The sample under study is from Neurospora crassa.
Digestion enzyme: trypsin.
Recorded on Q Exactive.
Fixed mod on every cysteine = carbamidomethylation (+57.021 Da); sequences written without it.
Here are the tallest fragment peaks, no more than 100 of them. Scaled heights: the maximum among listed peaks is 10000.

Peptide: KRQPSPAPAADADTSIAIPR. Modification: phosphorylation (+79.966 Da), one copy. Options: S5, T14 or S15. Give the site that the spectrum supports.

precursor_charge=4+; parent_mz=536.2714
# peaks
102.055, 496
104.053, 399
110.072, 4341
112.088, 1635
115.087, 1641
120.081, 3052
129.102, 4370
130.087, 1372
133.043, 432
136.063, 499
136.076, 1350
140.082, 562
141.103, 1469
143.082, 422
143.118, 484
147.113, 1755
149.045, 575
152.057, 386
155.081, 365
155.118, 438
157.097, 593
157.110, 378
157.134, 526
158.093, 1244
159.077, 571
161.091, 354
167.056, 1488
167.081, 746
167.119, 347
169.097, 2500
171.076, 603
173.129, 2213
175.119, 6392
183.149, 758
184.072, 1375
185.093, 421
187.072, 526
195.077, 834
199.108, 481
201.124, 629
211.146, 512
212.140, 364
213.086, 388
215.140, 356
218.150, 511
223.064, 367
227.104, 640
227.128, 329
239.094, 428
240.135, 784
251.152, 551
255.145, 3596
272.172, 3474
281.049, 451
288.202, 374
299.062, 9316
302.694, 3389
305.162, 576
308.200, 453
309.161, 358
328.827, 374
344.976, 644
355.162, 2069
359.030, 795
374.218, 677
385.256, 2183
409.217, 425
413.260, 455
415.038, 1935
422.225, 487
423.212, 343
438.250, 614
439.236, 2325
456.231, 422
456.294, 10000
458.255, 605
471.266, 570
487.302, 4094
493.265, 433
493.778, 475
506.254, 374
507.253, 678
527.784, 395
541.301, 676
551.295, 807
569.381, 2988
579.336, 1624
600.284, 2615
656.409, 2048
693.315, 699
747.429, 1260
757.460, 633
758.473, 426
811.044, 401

Assigned site S5: KRQPS(+79.97)PAPAADADTSIAIPR. There is a fit between b9(2+) at 507.253, b11(2+) at 600.284 and b13(2+) at 693.315 and S5, and none between b9(2+) at 507.253, b11(2+) at 600.284 and b13(2+) at 693.315 and T14. Judged by b11(2+) at 600.284, y6 at 656.409 and b13(2+) at 693.315, the fit is to S5 and not to S15.

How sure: 0.99
Peak annotations:
m/z 112.088: imm(R-NH3)
m/z 157.110: y1-H2O
m/z 158.093: y1-NH3
m/z 175.119: y1
m/z 240.135: int APA
m/z 255.145: y2-NH3
m/z 272.172: y2
m/z 355.162: int PAAD
m/z 374.218: b7-H3PO4(2+)
m/z 385.256: y3
m/z 413.260: b3
m/z 456.294: y4
m/z 493.778: b10-H3PO4(2+)
m/z 507.253: b9(2+)
m/z 551.295: b11-H3PO4(2+)
m/z 569.381: y5
m/z 579.336: b5-H3PO4
m/z 600.284: b11(2+)
m/z 656.409: y6
m/z 693.315: b13(2+)
m/z 747.429: b7-H3PO4
m/z 757.460: y7